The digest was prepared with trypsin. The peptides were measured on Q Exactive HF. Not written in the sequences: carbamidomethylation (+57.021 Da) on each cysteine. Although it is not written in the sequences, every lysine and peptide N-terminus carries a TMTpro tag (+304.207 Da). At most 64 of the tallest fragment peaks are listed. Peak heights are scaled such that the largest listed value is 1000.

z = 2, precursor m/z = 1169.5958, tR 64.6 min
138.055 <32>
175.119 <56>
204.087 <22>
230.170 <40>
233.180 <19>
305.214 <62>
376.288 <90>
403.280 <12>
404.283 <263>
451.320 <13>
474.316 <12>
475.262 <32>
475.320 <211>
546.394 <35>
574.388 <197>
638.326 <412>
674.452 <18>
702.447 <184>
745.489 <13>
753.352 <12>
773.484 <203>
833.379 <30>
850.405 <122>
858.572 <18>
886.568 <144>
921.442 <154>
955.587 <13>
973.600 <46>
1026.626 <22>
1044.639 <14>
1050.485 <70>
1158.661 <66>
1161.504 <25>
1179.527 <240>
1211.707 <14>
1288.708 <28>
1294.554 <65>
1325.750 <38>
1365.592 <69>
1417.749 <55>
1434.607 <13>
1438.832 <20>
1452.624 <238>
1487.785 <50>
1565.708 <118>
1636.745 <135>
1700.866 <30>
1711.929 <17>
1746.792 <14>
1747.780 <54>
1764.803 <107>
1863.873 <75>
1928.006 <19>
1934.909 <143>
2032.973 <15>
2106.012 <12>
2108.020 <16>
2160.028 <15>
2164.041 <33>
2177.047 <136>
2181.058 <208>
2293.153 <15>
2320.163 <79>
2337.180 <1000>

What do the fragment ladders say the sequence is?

The 2+ precursor at m/z 1169.5958 corresponds to a neutral mass of 2337.177 Da.

Starting from water plus a proton (19.018), the y series reads from the C-terminus:
y1 175.119: +156.101 = R
y ion 475.262: +300.143 = residues left unassigned
y ion 638.326: +163.064 = Y
y ion 753.352: +115.026 = D
y ion 850.405: +97.053 = P
y ion 921.442: +71.037 = A
y ion 1050.485: +129.043 = E
y ion 1179.527: +129.042 = E
y ion 1294.554: +115.027 = D
y ion 1365.592: +71.038 = A
y ion 1452.624: +87.032 = S
y ion 1565.708: +113.084 = L/I
y ion 1636.745: +71.037 = A
y ion 1764.803: +128.058 = Q
y ion 1863.873: +99.070 = V
y ion 1934.909: +71.036 = A
From: last y ion; to: whole peptide (MH+); difference: 403.28 = V with the terminal +304.21

Beginning at a proton (1.007), read the b ions from the N-terminus:
b1 404.283: +403.276 = V with the terminal +304.21
b2 475.320: +71.037 = A
b3 574.388: +99.068 = V
b4 702.447: +128.059 = Q
b5 773.484: +71.037 = A
b6 886.568: +113.084 = L/I
b7 973.600: +87.032 = S
b8 1044.639: +71.039 = A
b10 1288.708: +244.069 = perhaps D + E, or M(+15.99) + P (order unknown)
b11 1417.749: +129.041 = E
b ion 1700.866: +283.117 = perhaps P + W (order unknown)

Together the steps give VAVQALSADEEAPDY<gap 300.143>R, with each open stretch written as its mass. Mass does not tell L from I, so L stands for either.

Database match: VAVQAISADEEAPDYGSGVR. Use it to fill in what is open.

GSGV weighs 300.143, for the gap of 300.143.
Its calculated mass is 2337.177 Da, and the precursor gives 2337.177.

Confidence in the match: confident
Ions assigned: 175.119 [y1]; 305.214 [tag ion]; 376.288 [a1]; 404.283 [b1]; 475.262 [y5]; 475.320 [b2]; 546.394 [a3]; 574.388 [b3]; 638.326 [y6]; 674.452 [a4]; 702.447 [b4]; 745.489 [a5]; 753.352 [y7]; 773.484 [b5]; 833.379 [y8-NH3]; 850.405 [y8]; 858.572 [a6]; 886.568 [b6]; 921.442 [y9]; 955.587 [b7-H2O]; 973.600 [b7]; 1026.626 [b8-H2O]; 1044.639 [b8]; 1050.485 [y10]; 1179.527 [y11]; 1288.708 [b10]; 1294.554 [y12]; 1365.592 [y13]; 1417.749 [b11]; 1434.607 [y14-H2O]; 1452.624 [y14]; 1565.708 [y15]; 1636.745 [y16]; 1700.866 [b14]; 1746.792 [y17-H2O]; 1747.780 [y17-NH3]; 1764.803 [y17]; 1863.873 [y18]; 1934.909 [y19]